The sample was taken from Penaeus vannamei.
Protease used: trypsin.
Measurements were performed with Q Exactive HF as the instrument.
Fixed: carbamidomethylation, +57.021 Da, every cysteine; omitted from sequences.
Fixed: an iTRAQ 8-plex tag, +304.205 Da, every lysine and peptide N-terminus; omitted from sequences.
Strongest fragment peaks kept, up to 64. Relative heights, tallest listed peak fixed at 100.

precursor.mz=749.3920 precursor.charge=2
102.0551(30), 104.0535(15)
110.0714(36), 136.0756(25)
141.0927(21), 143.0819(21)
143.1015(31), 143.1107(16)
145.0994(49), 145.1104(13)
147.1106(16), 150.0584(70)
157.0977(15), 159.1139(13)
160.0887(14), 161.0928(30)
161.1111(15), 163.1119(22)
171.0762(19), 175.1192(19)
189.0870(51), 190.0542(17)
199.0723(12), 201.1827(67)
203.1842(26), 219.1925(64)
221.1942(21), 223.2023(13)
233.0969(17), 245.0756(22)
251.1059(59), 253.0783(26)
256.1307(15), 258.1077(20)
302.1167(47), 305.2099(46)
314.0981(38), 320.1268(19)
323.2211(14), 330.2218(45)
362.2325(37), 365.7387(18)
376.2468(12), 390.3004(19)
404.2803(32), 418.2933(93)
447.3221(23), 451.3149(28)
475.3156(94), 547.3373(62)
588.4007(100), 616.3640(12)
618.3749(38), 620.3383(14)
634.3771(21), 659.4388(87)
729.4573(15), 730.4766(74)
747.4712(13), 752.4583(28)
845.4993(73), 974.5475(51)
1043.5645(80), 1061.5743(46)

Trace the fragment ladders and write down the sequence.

Given a precursor m/z of 749.3920 and a charge of 2+, the neutral mass equals 1496.769 Da.

Starting from a proton (1.007), the b series reads from the N-terminus:
b1 362.2325: +361.2252 = G with the terminal +304.21
b2 475.3156: +113.0831 = L/I
b3 588.4007: +113.0851 = L/I
b4 659.4388: +71.0381 = A
b5 730.4766: +71.0378 = A
b6 845.4993: +115.0227 = D
b7 974.5475: +129.0482 = E
b8 1061.5743: +87.0268 = S
Last b ion to MH+ minus water: 418.19 = a gap that this step does not resolve

These singly charged ions give only part of the sequence: GLLAADES{418.19}. Each L may be isoleucine.

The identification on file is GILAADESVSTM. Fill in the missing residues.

418.19: VSTM, 418.189 by calculation
Its calculated mass is 1496.770 Da, and the precursor gives 1496.769.

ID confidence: 99%
Annotated peaks: 102.0551 is E immonium | 104.0535 is M immonium | 150.0584 is y1 | 233.0969 is y2-H2O | 251.1059 is y2 | 258.1077 is int. AAD | 305.2099 is whole tag | 320.1268 is y3-H2O | 362.2325 is b1 | 447.3221 is a2 | 475.3156 is b2 | 588.4007 is b3 | 659.4388 is b4 | 730.4766 is b5 | 845.4993 is b6 | 974.5475 is b7 | 1043.5645 is b8-H2O | 1061.5743 is b8